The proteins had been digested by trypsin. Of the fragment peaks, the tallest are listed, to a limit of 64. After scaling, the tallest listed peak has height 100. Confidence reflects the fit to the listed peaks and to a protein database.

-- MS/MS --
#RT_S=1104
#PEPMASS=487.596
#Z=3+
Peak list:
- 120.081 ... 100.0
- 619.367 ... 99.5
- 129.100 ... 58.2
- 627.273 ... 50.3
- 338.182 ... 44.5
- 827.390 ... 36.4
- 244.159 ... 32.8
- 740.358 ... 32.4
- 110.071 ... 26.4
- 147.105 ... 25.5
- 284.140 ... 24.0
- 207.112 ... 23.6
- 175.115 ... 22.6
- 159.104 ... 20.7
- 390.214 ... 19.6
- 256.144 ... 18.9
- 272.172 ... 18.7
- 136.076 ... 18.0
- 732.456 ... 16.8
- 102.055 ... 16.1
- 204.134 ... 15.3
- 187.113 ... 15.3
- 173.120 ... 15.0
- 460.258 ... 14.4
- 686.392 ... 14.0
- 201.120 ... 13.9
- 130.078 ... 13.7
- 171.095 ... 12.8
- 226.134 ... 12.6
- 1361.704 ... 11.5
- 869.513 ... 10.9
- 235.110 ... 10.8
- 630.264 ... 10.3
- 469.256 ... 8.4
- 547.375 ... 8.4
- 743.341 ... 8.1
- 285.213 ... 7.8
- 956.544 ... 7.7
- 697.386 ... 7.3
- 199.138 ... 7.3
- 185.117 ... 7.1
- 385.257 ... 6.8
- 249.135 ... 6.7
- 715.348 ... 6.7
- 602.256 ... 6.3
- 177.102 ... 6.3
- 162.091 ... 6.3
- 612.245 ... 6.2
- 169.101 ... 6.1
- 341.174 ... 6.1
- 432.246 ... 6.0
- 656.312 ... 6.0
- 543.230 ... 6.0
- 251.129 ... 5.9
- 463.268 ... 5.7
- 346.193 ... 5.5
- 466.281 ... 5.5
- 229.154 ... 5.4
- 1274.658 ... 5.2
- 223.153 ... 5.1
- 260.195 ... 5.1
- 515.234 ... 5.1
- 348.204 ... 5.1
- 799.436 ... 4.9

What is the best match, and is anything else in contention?
VSGFNSHIPHIPR
Probability: 99%

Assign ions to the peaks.
120.08 [immonium F] | 619.37 [y5] | 338.18 [internal-SHI] | 110.07 [immonium H] | 272.17 [y2] | 732.46 [y6] | 1361.70 [y12] | 869.51 [y7] | 956.54 [y8] | 385.26 [y3] | 348.20 [internal-HIP]

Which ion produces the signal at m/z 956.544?
Peak at m/z 956.544, assigned y8: the last 8 residues (SHIPHIPR), charge 1+.

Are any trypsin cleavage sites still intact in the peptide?
Missed cleavages: none.

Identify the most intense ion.
Assignment for m/z 120.081: immonium F, i.e. the immonium ion of phenylalanine.

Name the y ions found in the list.
y2, y3, y5, y6, y7, y8 and y12.